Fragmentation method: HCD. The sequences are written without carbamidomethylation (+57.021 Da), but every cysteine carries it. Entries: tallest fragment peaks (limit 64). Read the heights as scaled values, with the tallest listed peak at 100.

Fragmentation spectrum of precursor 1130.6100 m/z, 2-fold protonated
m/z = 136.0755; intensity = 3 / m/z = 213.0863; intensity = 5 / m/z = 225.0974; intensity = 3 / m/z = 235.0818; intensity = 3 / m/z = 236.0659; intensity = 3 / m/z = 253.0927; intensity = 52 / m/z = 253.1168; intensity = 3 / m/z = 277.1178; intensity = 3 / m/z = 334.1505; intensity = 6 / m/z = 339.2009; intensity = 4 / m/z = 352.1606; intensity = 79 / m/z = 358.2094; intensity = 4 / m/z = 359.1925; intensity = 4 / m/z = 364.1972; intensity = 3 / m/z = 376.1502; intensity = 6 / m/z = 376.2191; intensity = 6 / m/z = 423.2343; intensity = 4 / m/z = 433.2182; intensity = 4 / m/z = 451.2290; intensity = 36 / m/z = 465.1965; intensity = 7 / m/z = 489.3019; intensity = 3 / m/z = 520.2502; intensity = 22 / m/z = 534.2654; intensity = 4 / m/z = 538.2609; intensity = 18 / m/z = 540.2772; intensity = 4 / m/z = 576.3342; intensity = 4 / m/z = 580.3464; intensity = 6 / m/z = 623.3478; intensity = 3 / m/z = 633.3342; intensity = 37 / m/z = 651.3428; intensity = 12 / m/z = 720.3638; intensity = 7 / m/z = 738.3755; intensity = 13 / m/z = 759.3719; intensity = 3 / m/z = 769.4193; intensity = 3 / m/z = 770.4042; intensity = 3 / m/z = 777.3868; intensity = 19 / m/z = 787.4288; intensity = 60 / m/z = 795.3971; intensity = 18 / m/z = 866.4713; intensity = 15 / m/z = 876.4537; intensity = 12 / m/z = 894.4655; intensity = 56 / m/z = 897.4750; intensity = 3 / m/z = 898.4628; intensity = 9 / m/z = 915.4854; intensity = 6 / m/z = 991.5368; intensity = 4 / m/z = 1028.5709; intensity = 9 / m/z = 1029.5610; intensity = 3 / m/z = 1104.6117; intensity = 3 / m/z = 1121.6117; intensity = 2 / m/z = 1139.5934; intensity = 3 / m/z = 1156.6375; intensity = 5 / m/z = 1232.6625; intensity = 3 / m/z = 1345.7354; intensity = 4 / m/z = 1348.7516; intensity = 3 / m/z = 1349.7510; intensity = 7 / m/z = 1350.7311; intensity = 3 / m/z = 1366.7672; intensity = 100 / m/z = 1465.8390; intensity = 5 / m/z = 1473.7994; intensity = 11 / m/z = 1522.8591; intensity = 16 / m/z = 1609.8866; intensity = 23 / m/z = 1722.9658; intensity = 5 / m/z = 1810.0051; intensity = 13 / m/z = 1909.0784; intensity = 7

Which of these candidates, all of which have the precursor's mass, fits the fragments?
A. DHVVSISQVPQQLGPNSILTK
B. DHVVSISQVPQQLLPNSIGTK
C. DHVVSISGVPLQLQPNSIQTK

DHVVSISGVPLQLQPNSIQTK (C).

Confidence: 90%
Peak identities:
376.22	y3
489.30	y4
576.33	y5
787.43	y7
915.49	y8
1028.57	y9
1156.64	y10
1366.77	y12
1465.84	y13
1522.86	y14
1609.89	y15
1722.97	y16
1810.01	y17
1909.08	y18
253.09	b2
352.16	b3
451.23	b4
538.26	b5
651.34	b6
738.38	b7
795.40	b8
894.47	b9
1104.61	b11
1232.66	b12
1345.74	b13
1473.80	b14
358.21	y3-H2O
359.19	y3-NH3
769.42	y7-H2O
770.40	y7-NH3
897.48	y8-H2O
898.46	y8-NH3
1139.59	y10-NH3
1348.75	y12-H2O
1349.75	y12-NH3
235.08	b2-H2O
334.15	b3-H2O
433.22	b4-H2O
520.25	b5-H2O
633.33	b6-H2O
720.36	b7-H2O
777.39	b8-H2O
876.45	b9-H2O
225.10	a2
423.23	a4
623.35	a6
866.47	a9
1121.61	precursor-H2O(2+)
339.20	int PLQ
540.28	int PNSIQ
580.35	int PLQLQ